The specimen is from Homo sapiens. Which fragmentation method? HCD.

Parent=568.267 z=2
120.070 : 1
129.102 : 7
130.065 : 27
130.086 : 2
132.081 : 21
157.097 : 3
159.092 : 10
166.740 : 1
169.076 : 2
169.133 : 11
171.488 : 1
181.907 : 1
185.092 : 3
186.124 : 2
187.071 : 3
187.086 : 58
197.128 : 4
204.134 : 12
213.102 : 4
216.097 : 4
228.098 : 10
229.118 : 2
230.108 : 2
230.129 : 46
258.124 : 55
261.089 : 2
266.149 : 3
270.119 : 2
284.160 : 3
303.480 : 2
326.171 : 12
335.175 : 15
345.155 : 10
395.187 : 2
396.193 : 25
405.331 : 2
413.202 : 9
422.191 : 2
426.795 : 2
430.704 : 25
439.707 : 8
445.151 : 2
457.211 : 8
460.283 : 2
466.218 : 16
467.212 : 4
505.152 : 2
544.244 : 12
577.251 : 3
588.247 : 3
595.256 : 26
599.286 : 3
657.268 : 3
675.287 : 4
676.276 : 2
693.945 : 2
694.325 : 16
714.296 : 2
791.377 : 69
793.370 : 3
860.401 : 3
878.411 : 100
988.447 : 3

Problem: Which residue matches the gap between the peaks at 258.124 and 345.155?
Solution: Gap of 87.031 observed, consistent with residue mass 87.032 for serine (S).

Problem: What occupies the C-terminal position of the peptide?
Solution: K, that is, lysine.

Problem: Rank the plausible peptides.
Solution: AWSPVEMMGK
Estimated probability: 0.99

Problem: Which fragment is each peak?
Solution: 204.134 y2, 335.175 y3, 466.218 y4, 595.256 y5, 694.325 y6, 791.377 y7, 396.193 y7++, 878.411 y8, 439.707 y8++, 258.124 b2, 345.155 b3, 129.102 y1-H2O, 130.086 y1-NH3, 186.124 y2-H2O, 577.251 y5-H2O, 860.401 y8-H2O, 430.704 y8-H2O++, 230.129 a2, 157.097 internal SP-CO, 169.133 internal PV-CO, 185.092 internal SP, 197.128 internal PV, 229.118 internal VE, 261.089 internal EM, 266.149 internal SPV-H2O, 284.160 internal SPV, 326.171 internal PVE, 413.202 internal SPVE, 457.211 internal PVEM, 588.247 internal PVEMM, 159.092 imm W

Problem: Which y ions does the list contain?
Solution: y2, y3, y4, y5, y6, y7 and y8.